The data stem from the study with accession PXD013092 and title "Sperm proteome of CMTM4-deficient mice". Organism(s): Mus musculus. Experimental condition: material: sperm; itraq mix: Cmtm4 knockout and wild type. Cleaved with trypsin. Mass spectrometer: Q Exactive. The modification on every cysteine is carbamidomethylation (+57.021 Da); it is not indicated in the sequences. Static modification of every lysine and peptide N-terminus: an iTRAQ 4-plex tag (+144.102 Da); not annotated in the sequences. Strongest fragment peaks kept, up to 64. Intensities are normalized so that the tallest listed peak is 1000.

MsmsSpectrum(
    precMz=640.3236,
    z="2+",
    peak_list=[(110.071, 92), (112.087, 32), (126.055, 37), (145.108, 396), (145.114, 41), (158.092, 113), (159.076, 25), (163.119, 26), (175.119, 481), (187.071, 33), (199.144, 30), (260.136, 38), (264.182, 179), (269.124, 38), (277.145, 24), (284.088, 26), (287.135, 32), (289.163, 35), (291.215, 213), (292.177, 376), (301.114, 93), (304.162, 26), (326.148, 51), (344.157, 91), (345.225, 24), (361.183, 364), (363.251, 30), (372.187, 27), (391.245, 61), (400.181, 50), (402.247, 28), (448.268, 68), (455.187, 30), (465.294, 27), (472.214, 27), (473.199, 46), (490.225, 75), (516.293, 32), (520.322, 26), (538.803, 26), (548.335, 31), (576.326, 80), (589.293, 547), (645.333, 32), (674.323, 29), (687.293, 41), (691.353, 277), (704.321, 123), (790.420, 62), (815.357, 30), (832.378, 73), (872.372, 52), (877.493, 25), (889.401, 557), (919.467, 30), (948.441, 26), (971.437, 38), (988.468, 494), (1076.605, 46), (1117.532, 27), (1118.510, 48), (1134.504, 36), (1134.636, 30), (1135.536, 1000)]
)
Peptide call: FVGQDVEGER, probability 0.99
Modified residues: only the fixed ones; Molecular formula: C52[13C]3H86N15[15N]O19; Backbone bonds with an ion: 9 of 9; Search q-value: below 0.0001; Source protein: CTP synthase 1 (Ctps1, P70698); Location: 499-508; Organism: Mus musculus; Precursor neutral mass: 1278.633 Da; Stretches of unproven order: none
Peaks accounted for: y1 (175.119), y2 (304.162), y3 (361.183), y4 (490.225), y5 (589.293), y6 (704.321), y7 (832.378), y8 (889.401), y9 (988.468), b1 (292.177), b2 (391.245), b3 (448.268), b4 (576.326), b5 (691.353), b6 (790.420), b7 (919.467), y1-NH3 (158.092), y2-NH3 (287.135), y3-NH3 (344.157), y4-H2O (472.214), y4-NH3 (473.199), y6-NH3 (687.293), y7-NH3 (815.357), y8-NH3 (872.372), y9-NH3 (971.437), b5-NH3 (674.323), a1 (264.182), a2 (363.251), a4 (548.335), int(EG-CO) (159.076), int(EG) (187.071), int(GQD) (301.114), int(VGQD) (400.181), imm. R-NH3 (112.087), whole tag (145.108)